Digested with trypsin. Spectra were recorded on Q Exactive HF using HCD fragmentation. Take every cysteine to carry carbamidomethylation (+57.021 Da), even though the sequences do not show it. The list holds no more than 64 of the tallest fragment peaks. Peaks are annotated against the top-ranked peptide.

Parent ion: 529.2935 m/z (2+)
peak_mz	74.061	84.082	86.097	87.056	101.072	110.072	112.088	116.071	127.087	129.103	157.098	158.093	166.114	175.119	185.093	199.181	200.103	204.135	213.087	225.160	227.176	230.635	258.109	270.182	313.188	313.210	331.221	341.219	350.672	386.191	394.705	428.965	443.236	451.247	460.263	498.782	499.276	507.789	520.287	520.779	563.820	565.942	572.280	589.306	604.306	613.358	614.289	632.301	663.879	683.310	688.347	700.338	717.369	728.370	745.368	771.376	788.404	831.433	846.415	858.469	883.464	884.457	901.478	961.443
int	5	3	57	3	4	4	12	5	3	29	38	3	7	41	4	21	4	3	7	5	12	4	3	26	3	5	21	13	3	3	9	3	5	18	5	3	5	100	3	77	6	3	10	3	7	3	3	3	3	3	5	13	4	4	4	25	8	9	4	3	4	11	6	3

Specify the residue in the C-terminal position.
R, that is, arginine.

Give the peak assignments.
y1 +R = 175.119, y2 +R = 331.221, y3 +E = 460.263, y4 +E = 589.306, y5 +Q = 717.369, y6 +A = 788.404, y6++ = 394.705, y7 +L = 901.478, y7++ = 451.247, b1 +(+43.01)-L = 157.098, b2 +L = 270.182, b3 +A = 341.219, b7 = 883.464, y1-NH3 = 158.093, y2-H2O = 313.210, y3-NH3 = 443.236, y4-NH3 = 572.280, y5-NH3 = 700.338, y5-NH3++ = 350.672, y6-NH3 = 771.376, y6-NH3++ = 386.191, y7-NH3 = 884.457, a1 = 129.103, parent-H2O++ = 520.287, parent-NH3++ = 520.779, internal-AQ = 200.103, internal-QE = 258.109, internal-LAQ = 313.188, L/I immonium = 86.097, Q immonium = 101.072, R-NH3 immonium = 112.088

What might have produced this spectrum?
(+43.01)-LLAQEERR [90%]

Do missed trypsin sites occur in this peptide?
Missed cleavages: 1; C-terminal to R7.

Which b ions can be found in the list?
b1, b2, b3 and b7.

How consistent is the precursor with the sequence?
Computed m/z 529.2911, giving +4.6 ppm error.

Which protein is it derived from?
LysM domain-containing protein (NITINOP_2059, A0A0S4KRR2), residues 59 to 66.